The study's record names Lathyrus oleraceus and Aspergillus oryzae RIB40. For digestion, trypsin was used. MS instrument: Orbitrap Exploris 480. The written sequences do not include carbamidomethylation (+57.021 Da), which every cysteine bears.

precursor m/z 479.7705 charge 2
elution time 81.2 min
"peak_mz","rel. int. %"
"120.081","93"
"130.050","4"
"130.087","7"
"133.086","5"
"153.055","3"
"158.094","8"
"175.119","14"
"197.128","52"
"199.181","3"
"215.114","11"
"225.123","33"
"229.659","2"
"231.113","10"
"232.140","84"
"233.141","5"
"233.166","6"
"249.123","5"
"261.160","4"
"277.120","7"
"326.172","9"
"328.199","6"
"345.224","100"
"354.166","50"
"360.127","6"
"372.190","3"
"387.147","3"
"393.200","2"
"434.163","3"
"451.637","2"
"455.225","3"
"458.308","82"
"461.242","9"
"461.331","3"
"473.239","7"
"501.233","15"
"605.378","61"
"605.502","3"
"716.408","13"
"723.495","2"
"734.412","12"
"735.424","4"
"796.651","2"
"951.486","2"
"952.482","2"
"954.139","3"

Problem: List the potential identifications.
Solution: {"[Gln->pyro-Glu]-QLEFLLGR": 0.99}

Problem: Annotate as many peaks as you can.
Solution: 120.08 -> immonium F, 158.09 -> y1-NH3, 175.12 -> y1, 197.13 -> a2, 215.11 -> y2-NH3, 225.12 -> b2, 229.66 -> y4++, 232.14 -> y2, 233.17 -> FL-CO internal, 249.12 -> EF-CO internal, 261.16 -> FL internal, 277.12 -> EF internal, 326.17 -> a3, 328.20 -> y3-NH3, 345.22 -> y3, 354.17 -> b3, 458.31 -> y4, 473.24 -> a4, 501.23 -> b4, 605.38 -> y5, 716.41 -> y6-H2O

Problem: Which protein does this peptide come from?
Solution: Carboxypeptidase (AO090020000351, Q2U4G6, Aspergillus oryzae), residues 502 to 509.

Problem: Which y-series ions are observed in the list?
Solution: y1, y2, y3, y4 and y5.